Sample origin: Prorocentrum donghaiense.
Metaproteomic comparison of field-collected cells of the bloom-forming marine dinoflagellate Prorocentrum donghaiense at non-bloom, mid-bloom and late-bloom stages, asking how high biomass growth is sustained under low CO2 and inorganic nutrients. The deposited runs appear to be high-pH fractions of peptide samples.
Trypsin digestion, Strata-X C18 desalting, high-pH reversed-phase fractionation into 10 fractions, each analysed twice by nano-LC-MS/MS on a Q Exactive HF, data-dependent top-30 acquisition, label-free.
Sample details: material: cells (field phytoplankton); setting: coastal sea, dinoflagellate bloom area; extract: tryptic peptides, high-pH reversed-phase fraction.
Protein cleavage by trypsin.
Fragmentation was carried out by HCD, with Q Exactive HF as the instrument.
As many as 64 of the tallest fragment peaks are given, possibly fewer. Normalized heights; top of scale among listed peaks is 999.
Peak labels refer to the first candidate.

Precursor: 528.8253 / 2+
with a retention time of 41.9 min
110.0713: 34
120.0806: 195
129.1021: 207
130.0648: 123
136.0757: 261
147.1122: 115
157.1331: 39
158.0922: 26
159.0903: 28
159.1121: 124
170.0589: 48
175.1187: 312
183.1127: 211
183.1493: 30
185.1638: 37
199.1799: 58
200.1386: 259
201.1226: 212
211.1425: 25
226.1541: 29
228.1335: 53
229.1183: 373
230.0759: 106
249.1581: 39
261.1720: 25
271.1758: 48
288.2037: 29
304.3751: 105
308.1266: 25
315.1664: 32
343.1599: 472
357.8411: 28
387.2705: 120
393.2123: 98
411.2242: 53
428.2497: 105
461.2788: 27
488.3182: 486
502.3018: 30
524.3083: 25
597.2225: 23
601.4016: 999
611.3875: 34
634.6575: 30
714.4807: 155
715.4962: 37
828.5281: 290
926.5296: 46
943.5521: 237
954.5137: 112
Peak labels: 158.0922 y1-NH3+, 175.1187 y1+, 200.1386 internal-NI-CO, 201.1226 a2+, 228.1335 internal-NI, 229.1183 b2+, 230.0759 internal-DN, 271.1758 y2-NH3+, 288.2037 y2+, 315.1664 a3+, 343.1599 b3+, 387.2705 y3+, 488.3182 y4+, 601.4016 y5+, 714.4807 y6+, 828.5281 y7+, 926.5296 y8-NH3+, 943.5521 y8+
Assignment: LDNILTVIR - almost certain
Modifications: none; Elemental formula: C47H85N13O14; Theoretical neutral mass: 1055.6339 Da; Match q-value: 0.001; Neutral mass: 1055.636 Da; Stretches of unproven order: none